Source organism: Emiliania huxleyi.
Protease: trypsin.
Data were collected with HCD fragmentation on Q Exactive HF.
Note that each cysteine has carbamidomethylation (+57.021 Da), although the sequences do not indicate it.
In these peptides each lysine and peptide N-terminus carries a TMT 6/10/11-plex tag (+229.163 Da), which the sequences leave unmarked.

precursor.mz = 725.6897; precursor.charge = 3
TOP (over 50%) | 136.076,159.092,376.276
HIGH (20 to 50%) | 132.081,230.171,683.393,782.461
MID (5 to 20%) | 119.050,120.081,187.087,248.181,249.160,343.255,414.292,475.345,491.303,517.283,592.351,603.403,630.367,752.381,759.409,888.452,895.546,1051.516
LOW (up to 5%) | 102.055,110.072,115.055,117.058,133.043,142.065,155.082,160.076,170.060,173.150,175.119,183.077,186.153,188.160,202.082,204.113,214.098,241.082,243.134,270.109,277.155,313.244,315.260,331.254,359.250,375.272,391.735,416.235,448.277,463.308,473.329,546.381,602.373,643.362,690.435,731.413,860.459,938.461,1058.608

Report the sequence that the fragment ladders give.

The neutral mass calculated from the precursor m/z 725.6897 and charge 3+ is 2174.047 Da.

y ions in order from the C-terminus, measured from water plus a proton (19.018):
y1 376.276: +357.258 = K(+229.16)
y2 491.303: +115.027 = D
y3 592.351: +101.048 = T
y4 752.381: +160.030 = C(+57.02)
y5 938.461: +186.080 = W
Difference between MH+ and the last y ion: 1236.59 = a gap that this step does not resolve

b series, read from the N-terminus, starting from a proton (1.007):
b? 416.235: +415.228 = possibly W, or A + D, or E + G, after taking off the terminal +229.16 (order not shown)
b? 517.283: +101.048 = T
b? 630.367: +113.084 = L/I
b? 759.409: +129.042 = E
b? 888.452: +129.043 = E
b? 1051.516: +163.064 = Y

Joining the ladders at b 1051.516 and y 938.461: 186.08 = W

So far the sequence reads <gap 415.228>TLEEYWWCTDK, with masses in place of the unread parts. Mass does not tell L from I, so L stands for either.

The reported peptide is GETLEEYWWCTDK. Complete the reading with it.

415.228 Da is [TMT6plex]-GE, whose residues add up to 415.227.
The peptide's calculated mass is 2174.040 Da.

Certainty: 99%
Peak identities: immonium W = 159.09; y1 = 376.28; immonium Y = 136.08; whole tag = 230.17; y3 = 592.35; y2 = 491.30; b6 = 888.45; b5 = 759.41; y4 = 752.38; b4 = 630.37; b3 = 517.28; b7 = 1051.52; b2 = 416.24; int LE = 243.13; y1-NH3 = 359.25; immonium C(cam) = 133.04; immonium E = 102.06; a4 = 602.37; a5 = 731.41; a6 = 860.46; y5 = 938.46